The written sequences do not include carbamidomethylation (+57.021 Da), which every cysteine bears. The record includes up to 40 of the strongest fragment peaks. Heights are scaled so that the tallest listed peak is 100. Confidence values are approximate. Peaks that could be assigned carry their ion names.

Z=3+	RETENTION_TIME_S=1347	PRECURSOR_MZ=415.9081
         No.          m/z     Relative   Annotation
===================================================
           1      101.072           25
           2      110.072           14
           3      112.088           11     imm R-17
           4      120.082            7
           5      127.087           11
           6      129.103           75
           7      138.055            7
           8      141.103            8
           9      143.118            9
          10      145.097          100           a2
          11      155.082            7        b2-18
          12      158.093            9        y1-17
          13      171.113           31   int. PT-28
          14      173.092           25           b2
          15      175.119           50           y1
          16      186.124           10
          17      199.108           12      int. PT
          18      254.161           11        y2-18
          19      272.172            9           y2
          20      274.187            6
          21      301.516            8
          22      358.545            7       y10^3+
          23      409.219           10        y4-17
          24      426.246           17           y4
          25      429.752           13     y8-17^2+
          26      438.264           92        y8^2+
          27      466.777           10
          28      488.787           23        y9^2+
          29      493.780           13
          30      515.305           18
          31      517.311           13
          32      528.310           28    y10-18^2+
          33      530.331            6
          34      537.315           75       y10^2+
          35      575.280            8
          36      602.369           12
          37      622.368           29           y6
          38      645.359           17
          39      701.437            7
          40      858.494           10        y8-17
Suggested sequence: TAPTPRPVPGPR
Conf.: 99%
Precursor mass error: +2.8 ppm
Matched intensity: 67%
Bond coverage: 7 of 11
Taxon: Streptomyces peucetius
Precursor neutral mass: 1244.702 Da
Order taken from the database: T1-A2, P5-R6, P7-V8, P9-G10

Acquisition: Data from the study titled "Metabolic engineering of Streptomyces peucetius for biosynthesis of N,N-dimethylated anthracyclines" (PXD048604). The sample was taken from Streptomyces peucetius subsp. caesius. Protein cleavage by trypsin. The fragmentation method was HCD, and the measurements were made on Q Exactive HF.